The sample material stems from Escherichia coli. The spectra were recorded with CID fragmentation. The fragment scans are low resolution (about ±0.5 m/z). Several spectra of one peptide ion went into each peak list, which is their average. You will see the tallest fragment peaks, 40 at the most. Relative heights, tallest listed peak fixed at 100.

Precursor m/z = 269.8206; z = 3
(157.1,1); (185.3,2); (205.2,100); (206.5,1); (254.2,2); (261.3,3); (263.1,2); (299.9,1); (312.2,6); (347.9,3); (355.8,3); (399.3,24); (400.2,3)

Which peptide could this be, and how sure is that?
LAVDPHR, probability 0.99

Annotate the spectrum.
185.3 (b2) | 205.2 (y3^2) | 347.9 (y6^2) | 399.3 (b4) | 400.2 (b4 13C)